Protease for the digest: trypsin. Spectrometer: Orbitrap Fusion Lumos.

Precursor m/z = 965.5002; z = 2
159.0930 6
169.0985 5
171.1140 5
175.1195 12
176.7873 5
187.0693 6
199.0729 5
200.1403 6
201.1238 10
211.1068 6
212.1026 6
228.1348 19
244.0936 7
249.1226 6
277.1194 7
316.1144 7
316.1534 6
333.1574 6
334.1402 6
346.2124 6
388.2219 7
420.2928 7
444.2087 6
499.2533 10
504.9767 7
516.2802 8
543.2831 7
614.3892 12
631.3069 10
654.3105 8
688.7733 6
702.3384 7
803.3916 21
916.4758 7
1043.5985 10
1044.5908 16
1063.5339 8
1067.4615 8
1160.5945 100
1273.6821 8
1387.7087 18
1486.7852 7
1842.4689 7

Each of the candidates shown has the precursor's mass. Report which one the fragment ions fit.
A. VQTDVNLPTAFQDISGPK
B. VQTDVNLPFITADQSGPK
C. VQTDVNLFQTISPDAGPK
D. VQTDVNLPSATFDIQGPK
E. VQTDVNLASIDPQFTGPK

VQTDVNLPFITADQSGPK (B). A count of matched b and y ions gives 9 for A, 14 for B, 7 for C, 8 for D and 7 for E.

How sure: 99%
Peak identities: {"1160.59": "y11", "803.39": "y8", "228.13": "b2", "1387.71": "y13", "631.31": "y6", "499.25": "y5-NH3", "516.28": "y5", "1273.68": "y12", "1063.53": "y10", "543.28": "b5", "702.34": "y7", "1486.79": "y14", "244.09": "internal DQ", "388.22": "y4", "916.48": "y9", "200.14": "a2", "211.11": "b2-NH3", "444.21": "b4", "316.15": "internal TDV"}